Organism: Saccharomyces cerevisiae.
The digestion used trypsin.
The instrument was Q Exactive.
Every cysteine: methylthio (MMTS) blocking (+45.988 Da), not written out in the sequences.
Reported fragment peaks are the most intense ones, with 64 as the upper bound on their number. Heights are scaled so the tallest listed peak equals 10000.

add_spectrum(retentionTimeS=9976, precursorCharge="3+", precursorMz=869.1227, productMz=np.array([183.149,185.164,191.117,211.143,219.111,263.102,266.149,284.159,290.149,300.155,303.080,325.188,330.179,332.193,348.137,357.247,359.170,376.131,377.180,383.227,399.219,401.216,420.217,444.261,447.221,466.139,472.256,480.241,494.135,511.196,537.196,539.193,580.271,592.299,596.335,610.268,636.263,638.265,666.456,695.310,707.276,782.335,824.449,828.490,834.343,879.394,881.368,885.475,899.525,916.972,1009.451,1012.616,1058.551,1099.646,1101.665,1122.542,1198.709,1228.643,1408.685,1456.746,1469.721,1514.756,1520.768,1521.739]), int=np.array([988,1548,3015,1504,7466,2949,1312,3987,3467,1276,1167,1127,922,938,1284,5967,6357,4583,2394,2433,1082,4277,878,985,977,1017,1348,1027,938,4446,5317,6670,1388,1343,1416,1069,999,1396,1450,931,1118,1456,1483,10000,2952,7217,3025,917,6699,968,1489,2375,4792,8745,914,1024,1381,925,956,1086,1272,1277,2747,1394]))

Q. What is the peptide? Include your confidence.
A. FAASIPSVVNVLDAVIKADDTM[+15.9949]NAK
Est. probability: 99%

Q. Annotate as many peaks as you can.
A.
mz,ion
332.193,y3
580.271,y5
695.310,y6
881.368,y8
1009.451,y9
1122.542,y10
1520.768,y14
916.972,y17++
1058.551,y20++
219.111,b2
290.149,b3
377.180,b4
1228.643,y12-CH4SO
359.170,b4-H2O
472.256,b5-H2O
191.117,a2
266.149,internal PSV-H2O
284.159,internal PSV
300.155,internal LDA
383.227,internal PSVV
399.219,internal VLDA
596.335,internal PSVVNV

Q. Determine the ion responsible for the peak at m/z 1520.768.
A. That peak, m/z 1520.768, is y14: the last 14 residues (LDAVIKADDTMNAK), charge 1+.

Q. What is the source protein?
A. Importin subunit beta-4 (KAP123, P40069), residues 208 to 232.